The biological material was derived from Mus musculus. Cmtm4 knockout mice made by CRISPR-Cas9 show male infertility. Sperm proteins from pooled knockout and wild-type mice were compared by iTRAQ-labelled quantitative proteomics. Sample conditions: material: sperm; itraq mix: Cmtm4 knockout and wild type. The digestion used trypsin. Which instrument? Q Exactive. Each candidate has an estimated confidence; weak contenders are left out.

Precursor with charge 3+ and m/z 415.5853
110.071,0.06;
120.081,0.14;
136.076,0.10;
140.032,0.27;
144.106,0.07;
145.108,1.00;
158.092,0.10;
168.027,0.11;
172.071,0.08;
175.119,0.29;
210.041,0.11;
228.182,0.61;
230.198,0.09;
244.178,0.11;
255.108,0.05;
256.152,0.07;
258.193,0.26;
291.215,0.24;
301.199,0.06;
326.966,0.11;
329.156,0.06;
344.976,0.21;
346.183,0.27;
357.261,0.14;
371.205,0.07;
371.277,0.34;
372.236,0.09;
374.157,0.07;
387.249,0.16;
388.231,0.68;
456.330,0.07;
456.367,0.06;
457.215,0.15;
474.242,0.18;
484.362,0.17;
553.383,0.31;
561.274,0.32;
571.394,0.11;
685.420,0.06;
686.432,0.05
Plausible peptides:
1. [iTRAQ4plex]-LLISLSQGNR	99%
Monoisotopic mass: 1243.7370 Da | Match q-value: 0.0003 | Source protein: Annexin A11 (Anxa11, P97384) | Location: 335-344 | Measured neutral mass: 1243.734 Da | Residues whose order the peaks leave open: G8-N9
What each peak is: y1 (175.119), y3 (346.183), y4 (474.242), y5 (561.274), b1 (258.193), b2 (371.277), b3 (484.362), b4 (571.394), y1-NH3 (158.092), y3-NH3 (329.156), y4-NH3 (457.215), b4-H2O (553.383), a1 (230.198), a3 (456.367), intact tag (145.108)